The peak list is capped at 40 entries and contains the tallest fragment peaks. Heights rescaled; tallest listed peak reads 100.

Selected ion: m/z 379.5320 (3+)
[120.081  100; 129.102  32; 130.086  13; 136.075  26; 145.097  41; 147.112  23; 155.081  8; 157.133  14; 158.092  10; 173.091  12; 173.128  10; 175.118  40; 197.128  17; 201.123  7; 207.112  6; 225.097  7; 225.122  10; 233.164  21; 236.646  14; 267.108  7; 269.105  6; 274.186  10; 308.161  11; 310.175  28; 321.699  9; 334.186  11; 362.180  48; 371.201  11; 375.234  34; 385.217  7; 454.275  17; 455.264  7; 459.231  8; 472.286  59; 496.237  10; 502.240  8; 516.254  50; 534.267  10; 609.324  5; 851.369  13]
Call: ELHPGMPTVR 99%
Modifications: none
Formula: C49H81N15O14S
Calculated monoisotopic mass: 1135.5808 Da
Intensity explained: 44%
Bond coverage: 5 of 9
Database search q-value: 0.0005
Source protein: HEAT repeat-containing protein 1 (Heatr1, G3X9B1)
Residues: 1094-1103
Observed mass: 1135.574 Da
Order not fixed by the main ion series: E1-G5
Fragment assignments: 155.081 (internal PG) | 158.092 (y1-NH3) | 173.128 (internal TV-CO) | 175.118 (y1) | 201.123 (internal TV) | 225.122 (b2-H2O) | 236.646 (y4^2) | 274.186 (y2) | 362.180 (b3-H2O) | 375.234 (y3) | 454.275 (y4-H2O) | 455.264 (y4-NH3) | 459.231 (b4-H2O) | 472.286 (y4) | 516.254 (b5-H2O) | 534.267 (b5)

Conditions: Organism of origin: Mus musculus. Experimental condition: material: male germ cells; fraction: fraction 2. Digestion of the proteins employed trypsin. Spectra were acquired by HCD fragmentation; the instrument was Q Exactive HF.